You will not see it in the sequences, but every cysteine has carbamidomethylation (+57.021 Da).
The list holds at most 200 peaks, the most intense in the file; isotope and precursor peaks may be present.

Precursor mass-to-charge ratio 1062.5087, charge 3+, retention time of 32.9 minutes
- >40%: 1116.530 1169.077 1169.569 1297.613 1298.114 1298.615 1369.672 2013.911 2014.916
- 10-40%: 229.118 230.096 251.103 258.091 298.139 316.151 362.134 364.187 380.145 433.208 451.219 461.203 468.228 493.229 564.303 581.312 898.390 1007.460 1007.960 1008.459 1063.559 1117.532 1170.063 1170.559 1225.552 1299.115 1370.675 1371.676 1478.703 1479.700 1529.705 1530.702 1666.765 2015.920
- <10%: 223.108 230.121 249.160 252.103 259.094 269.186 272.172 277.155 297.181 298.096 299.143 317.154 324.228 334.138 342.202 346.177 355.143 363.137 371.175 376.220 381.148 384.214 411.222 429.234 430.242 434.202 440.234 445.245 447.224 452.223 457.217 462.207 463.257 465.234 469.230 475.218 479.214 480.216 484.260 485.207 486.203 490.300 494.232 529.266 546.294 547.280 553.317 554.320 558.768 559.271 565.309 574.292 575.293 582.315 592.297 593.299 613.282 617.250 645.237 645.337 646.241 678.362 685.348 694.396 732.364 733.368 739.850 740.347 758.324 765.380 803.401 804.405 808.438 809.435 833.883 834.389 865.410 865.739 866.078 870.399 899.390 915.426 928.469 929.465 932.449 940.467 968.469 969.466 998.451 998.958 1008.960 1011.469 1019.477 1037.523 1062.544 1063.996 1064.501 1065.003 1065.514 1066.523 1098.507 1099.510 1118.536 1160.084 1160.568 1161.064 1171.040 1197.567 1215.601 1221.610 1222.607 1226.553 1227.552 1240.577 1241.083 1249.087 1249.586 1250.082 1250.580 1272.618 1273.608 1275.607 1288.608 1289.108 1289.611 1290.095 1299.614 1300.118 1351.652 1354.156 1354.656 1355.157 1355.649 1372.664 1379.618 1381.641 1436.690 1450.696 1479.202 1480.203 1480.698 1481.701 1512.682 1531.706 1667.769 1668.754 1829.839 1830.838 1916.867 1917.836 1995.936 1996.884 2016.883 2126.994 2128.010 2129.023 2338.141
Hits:
1) VESYLPCPLLPSYHCPGVPSEASAGSGTPR (confident, 99%)
Modified residues: only the fixed ones
Chemical formula: C139H213N37O45S2
Precursor error: +2.7 ppm
Backbone bonds with an ion: 23 of 29
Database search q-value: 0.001
Neutral mass: 3184.504 Da
Specificity: one end was not made by the enzyme
Identified fragments: 1298.114 -> y25++ M+1, 1298.615 -> y25++ M+2, 1297.613 -> y25++, 1116.530 -> y12, 1369.672 -> y15, 1169.569 -> y23++ M+1, 2014.916 -> y20 M+1, 1169.077 -> y23++, 2013.911 -> y20, 258.091 -> internal-PC, 1007.460 -> y20++, 1007.960 -> y20++ M+1, 1117.532 -> y12 M+1, 1370.675 -> y15 M+1, 1299.115 -> y25++ M+3, 1170.063 -> y23++ M+2, 581.312 -> internal-PCPLL, 468.228 -> internal-LPCP, 2015.920 -> y20 M+2, 229.118 -> b2, 316.151 -> b3, 298.139 -> b3-H2O, 1529.705 -> y16, 1008.459 -> y20++ M+2, 461.203 -> b4-H2O, 380.145 -> internal-ESY, 493.229 -> internal-ESYL, 251.103 -> internal-SY, 1530.702 -> y16 M+1, 1170.559 -> y23++ M+3, 362.134 -> internal-ESY-H2O, 230.096 -> internal-PC-CO, 564.303 -> a5, 364.187 -> internal-SYL, 451.219 -> a4, 1666.765 -> y17, 1371.676 -> y15 M+2, 223.108 -> internal-SY-CO, 1354.656 -> y26++ M+1, 1118.536 -> y12 M+2, 1667.769 -> y17 M+1, 479.214 -> b4, 803.401 -> y9, 574.292 -> y6, 582.315 -> internal-PCPLL M+1, 371.175 -> internal-LPC, 592.297 -> b5, 324.228 -> internal-PLL, 1249.586 -> y24++ M+1, 1249.087 -> y24++, 732.364 -> y8, 1354.156 -> y26++, 1008.960 -> y20++ M+3, 469.230 -> internal-LPCP M+1, 1531.706 -> y16 M+2, 277.155 -> internal-YL, 1355.157 -> y26++ M+2, 558.768 -> y12++, 1250.082 -> y24++ M+2, 1289.108 -> y25-H2O++ M+1, 462.207 -> b4-H2O M+1, 1272.618 -> y14, 1289.611 -> y25-H2O++ M+2, 484.260 -> internal-CPLL, 259.094 -> internal-PC M+1, 1288.608 -> y25-H2O++, 1829.839 -> y18, 494.232 -> internal-ESYL M+1, 1355.649 -> y26++ M+3, 272.172 -> y2, 249.160 -> internal-YL-CO, 565.309 -> a5 M+1, 2128.010 -> y21 M+1, 932.449 -> y10, 1019.477 -> y11, 2126.994 -> y21, 346.177 -> internal-SYL-H2O, 834.389 -> y17++ M+1, 1250.580 -> y24++ M+3, 298.096 -> internal-HC, 1916.867 -> y19, 804.405 -> y9 M+1, 833.883 -> y17++, 355.143 -> internal-PCP, 317.154 -> b3 M+1, 559.271 -> y12++ M+1, 299.143 -> b3-H2O M+1, 1215.601 -> y13, 1996.884 -> y20-NH3, 575.293 -> y6 M+1, 381.148 -> internal-ESY M+1, 452.223 -> a4 M+1, 998.451 -> y20-H2O++, 2129.023 -> y21 M+2, 998.958 -> y20-H2O++ M+1, 645.337 -> y7, 1240.577 -> y24-NH3++, 1830.838 -> y18 M+1, 733.368 -> y8 M+1, 363.137 -> internal-ESY-H2O M+1, 480.216 -> b4 M+1, 1512.682 -> y16-NH3, 1241.083 -> y24-NH3++ M+1, 230.121 -> b2 M+1, 252.103 -> internal-SY M+1, 593.299 -> b5 M+1, 1351.652 -> y15-H2O, 915.426 -> y18++, 678.362 -> internal-PCPLLP

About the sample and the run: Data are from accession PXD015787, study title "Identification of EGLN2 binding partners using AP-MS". Taxonomy: Homo sapiens. Conditions of this sample: material: cell lysate GST pull-down; extract: GST affinity purification, tryptic peptides. enzyme=trypsin. The fragmentation method was HCD, and the measurements were made on Q Exactive.